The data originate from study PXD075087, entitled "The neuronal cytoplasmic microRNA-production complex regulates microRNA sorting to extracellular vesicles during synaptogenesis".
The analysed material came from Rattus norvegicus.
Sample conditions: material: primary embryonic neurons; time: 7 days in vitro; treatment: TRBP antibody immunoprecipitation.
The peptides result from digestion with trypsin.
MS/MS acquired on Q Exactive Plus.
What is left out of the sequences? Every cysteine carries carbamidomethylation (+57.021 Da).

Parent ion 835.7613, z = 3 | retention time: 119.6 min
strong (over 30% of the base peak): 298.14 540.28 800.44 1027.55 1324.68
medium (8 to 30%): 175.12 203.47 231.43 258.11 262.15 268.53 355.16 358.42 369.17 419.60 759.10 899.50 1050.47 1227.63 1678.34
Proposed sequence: EEGVGGSGGGPALLPAEGAVFLTTYR
Assignment confidence: fairly high, 90%
Modifications: none | Monoisotopic mass: 2504.2547 Da | Matched intensity: 70% | Measured neutral mass: 2504.262 Da | Residues the ladder does not order: E1-L14, A16-E17, G18-A19, F21-L22, T23-Y25
Peak labels:
* 175.12 = y1
* 258.11 = AEG internal
* 298.14 = PAE internal
* 355.16 = PAEG internal
* 540.28 = y4
* 800.44 = y6
* 899.50 = y7
* 1027.55 = y9
* 1050.47 = b13-H2O
* 1227.63 = y11
* 1324.68 = y12